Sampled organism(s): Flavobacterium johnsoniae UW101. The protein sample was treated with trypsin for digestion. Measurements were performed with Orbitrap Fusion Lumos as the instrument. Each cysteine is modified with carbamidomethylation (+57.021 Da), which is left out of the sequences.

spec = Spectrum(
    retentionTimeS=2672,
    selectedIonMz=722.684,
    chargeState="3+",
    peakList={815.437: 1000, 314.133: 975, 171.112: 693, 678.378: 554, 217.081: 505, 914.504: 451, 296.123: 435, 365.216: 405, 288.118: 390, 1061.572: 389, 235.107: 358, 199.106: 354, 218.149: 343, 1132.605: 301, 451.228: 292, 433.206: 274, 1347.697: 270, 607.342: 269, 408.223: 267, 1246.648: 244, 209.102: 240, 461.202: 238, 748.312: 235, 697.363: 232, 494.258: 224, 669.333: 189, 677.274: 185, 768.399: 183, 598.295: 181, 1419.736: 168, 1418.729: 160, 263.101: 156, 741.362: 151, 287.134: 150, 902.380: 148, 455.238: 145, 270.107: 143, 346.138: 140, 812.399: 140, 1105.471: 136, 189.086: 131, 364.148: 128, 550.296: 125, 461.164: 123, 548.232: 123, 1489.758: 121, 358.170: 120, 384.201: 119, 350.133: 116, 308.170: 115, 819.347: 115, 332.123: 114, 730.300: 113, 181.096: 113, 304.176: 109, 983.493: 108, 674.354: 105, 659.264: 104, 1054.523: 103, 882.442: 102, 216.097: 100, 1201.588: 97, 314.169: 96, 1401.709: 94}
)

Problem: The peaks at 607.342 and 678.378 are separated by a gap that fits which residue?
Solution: The match is alanine (A): gap 71.036, residue mass 71.037.

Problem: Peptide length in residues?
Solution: A total of 20 residues.

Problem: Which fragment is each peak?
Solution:
218.149: y2 +AK
365.216: y3 +F
494.258: y4 +E
607.342: y5 +L
304.176: y5^2
678.378: y6 +A
815.437: y7 +H
408.223: y7^2
914.504: y8 +V
1061.572: y9 +F
1132.605: y10 +A
1246.648: y11 +N
1347.697: y12 +T
674.354: y12^2
1418.729: y13 +A
199.106: b2 +PT
314.133: b3 +D
461.202: b4 +F
548.232: b5 +S
677.274: b6 +E
748.312: b7 +A
819.347: b8 +A
1105.471: b11 +TNA
1401.709: y13-17
181.096: b2-18
296.123: b3-18
659.264: b6-18
730.300: b7-18
902.380: b9-18
171.112: a2
433.206: a4
189.086: int TD-28
209.102: int HA
216.097: int TN
217.081: int TD
235.107: int FS
263.101: int DF
270.107: int SEA-18
287.134: int ATN
288.118: int SEA
308.170: int VHA
314.169: int ALE
332.123: int DFS-18
346.138: int TDF-18
350.133: int DFS
358.170: int AATN
364.148: int TDF
384.201: int FVH
451.228: int HALE
455.238: int AFVH
1419.736: y13 13C

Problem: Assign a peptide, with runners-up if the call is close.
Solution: {"PTDFSEAATNAFVHALEFAK": 0.99}

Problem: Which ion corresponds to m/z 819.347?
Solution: The ion b8 accounts for m/z 819.347: the first 8 residues (PTDFSEAA), charge 1+.